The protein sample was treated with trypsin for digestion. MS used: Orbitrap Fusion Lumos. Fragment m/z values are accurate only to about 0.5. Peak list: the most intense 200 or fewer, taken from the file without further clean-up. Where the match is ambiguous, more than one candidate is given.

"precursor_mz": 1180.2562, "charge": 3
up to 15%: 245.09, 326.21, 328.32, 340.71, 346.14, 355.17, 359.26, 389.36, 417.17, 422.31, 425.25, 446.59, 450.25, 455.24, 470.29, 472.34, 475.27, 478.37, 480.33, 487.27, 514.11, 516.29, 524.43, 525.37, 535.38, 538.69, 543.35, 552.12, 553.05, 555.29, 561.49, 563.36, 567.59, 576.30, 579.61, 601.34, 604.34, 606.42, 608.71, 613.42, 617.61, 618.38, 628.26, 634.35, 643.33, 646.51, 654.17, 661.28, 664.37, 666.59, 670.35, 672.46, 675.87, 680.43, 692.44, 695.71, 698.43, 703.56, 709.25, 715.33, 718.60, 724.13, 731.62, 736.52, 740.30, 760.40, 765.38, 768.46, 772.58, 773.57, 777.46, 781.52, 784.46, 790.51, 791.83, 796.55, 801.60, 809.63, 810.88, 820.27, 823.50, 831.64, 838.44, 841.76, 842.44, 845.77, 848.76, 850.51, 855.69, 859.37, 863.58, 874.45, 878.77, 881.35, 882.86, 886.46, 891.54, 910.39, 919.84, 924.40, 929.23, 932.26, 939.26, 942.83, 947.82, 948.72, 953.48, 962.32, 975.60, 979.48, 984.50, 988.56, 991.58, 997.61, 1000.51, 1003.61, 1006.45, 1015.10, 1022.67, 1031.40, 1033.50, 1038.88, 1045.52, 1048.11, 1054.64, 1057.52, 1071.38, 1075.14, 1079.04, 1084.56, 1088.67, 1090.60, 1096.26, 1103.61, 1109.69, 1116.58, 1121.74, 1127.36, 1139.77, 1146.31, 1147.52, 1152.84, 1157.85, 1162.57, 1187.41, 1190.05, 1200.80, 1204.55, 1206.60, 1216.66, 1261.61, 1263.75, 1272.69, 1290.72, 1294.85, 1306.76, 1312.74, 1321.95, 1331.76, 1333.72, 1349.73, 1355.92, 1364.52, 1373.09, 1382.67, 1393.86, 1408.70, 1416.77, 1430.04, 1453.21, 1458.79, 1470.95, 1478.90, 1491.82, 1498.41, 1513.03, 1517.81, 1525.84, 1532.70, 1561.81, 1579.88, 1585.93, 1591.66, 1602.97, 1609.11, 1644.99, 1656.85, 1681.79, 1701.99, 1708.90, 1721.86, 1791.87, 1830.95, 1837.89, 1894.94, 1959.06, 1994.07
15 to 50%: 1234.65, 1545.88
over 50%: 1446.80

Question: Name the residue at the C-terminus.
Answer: Arginine, R.

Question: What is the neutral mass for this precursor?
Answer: In daltons, 3537.747, from (m/z − 1.00728) × 3.

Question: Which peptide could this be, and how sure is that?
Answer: GVVGHLAPQEDMPFTEEGVVPDLVMNPHALPSR
Posterior probability: 99%

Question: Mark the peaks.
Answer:
y3	359.26
y4	472.34
a6	535.38
y5	543.35
b6	563.36
a7	606.42
b7	634.35
y13 2+	724.13
b8	731.62
y14 2+	773.57
y7	777.46
b15 2+	790.51
y8	891.54
b10	988.56
b19 2+	997.61
y9 or y19-NH3 2+	1022.67
b11	1103.61
y10	1121.74
a12	1206.60
b12 or y11	1234.65
y12	1349.73
y13	1446.80
y26 2+	1453.21
b14	1478.90
y14	1545.88
b15	1579.88
y15	1644.99
y16	1701.99
y17	1830.95
b17	1837.89
b18	1894.94
b19	1994.07

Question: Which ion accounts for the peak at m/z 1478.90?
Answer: Peak at m/z 1478.90, assigned b14: the first 14 residues (GVVGHLAPQEDMPF), charge 1+.

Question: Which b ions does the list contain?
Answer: b6, b7, b8, b10, b11, b14, b15, b17, b18 and b19.

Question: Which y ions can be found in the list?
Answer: y3, y4, y5, y7, y8, y10, y12, y13, y14, y15, y16, y17 and y26.

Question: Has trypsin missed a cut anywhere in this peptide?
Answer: No site was missed.